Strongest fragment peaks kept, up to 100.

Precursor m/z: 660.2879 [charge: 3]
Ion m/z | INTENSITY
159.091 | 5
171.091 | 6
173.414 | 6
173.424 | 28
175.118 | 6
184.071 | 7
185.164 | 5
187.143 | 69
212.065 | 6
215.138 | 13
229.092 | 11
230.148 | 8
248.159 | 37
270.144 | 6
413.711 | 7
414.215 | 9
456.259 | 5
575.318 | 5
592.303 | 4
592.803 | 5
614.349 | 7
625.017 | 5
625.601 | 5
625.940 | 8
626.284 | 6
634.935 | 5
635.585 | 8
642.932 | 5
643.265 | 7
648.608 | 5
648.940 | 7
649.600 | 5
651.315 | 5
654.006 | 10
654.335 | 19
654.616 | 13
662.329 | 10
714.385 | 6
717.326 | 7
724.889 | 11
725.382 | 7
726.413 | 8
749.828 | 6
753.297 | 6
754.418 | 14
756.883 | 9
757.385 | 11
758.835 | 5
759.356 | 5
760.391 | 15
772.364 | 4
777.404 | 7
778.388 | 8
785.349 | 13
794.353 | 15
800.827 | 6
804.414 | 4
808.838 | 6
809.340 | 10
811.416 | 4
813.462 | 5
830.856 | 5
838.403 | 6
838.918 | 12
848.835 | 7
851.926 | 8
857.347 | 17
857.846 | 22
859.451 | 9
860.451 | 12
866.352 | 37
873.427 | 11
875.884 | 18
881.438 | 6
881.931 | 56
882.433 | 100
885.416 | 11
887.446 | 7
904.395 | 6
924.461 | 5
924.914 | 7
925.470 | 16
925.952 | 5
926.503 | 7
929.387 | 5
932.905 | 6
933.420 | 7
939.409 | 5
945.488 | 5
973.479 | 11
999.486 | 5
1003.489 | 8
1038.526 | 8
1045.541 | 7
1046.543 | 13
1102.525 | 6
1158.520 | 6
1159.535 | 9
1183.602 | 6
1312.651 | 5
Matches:
1) NNYAAEYIYNAYKDTK + a calcium ion in place of two protons (+37.947 Da) (site open) [90%]
Identified fragments: 248.16 -> y2, 866.35 -> b14^2+, 857.85 -> b14-NH3^2+, 875.88 -> y14^2+, 857.35 -> b14-H2O^2+, 794.35 -> y13^2+, 785.35 -> y13-H2O^2+, 654.62 -> p-NH3^3+, 229.09 -> b2, 809.34 -> b13^2+ M+1, 230.15 -> y2-H2O, 725.38 -> y6, 749.83 -> y12-H2O^2+, 212.07 -> b2-NH3, 932.91 -> y15^2+, 808.84 -> b13^2+, 758.84 -> y12^2+

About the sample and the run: Sample details: material: cell lysate; treatment: vehicle (DMSO); time: 4 h. Protease used: trypsin. Data acquired on Orbitrap Fusion.